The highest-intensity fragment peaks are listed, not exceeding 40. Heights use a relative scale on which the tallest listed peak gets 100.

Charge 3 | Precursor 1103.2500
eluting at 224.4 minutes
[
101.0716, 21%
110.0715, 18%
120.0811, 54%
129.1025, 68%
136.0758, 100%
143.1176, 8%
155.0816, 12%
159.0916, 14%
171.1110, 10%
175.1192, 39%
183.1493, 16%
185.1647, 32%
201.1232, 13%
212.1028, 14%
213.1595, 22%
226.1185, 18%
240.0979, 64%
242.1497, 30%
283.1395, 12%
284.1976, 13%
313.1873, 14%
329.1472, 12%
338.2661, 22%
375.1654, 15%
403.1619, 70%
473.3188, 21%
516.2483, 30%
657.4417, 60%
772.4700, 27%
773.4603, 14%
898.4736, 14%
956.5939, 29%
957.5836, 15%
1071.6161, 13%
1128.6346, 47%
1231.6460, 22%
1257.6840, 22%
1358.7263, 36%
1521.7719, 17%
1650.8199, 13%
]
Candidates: {"IVGNKWEAYLGLLQAEYTEGDALDALGLKR selected as M+1": 0.85, "another sequence or form": 0.15}
PTMs: none
Elemental formula: C150H236N38O46
Monoisotopic mass: 3305.7296 Da
Order not shown by the fragments: I1-V2, G3-A8, Y9-G11, L12-A15, A22-L23, A25-L26, G27-K29
Assignments: 101.0716 -> Q immonium, 136.0758 -> Y immonium, 143.1176 -> int(LG-CO), 159.0916 -> W immonium, 171.1110 -> int(LG), 175.1192 -> y_1, 185.1647 -> a_2, 213.1595 -> b_2, 242.1497 -> int(LQ), 284.1976 -> int(LGL), 313.1873 -> int(LQA), 329.1472 -> int(QAE), 473.3188 -> y_4, 657.4417 -> y_6, 772.4700 -> y_7, 898.4736 -> b_8, 956.5939 -> y_9, 1071.6161 -> y_10, 1128.6346 -> y_11, 1231.6460 -> b_11, 1257.6840 -> y_12, 1358.7263 -> y_13, 1521.7719 -> y_14, 1650.8199 -> y_15

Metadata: The sample was prepared from Homo sapiens. Experimental condition: material: peripheral blood mononuclear cells; treatment: inflammatory stimulation; extract: nuclear proteins; method: Q Exactive LC-MS/MS. Digested with trypsin. The technique used to fragment the peptides was HCD.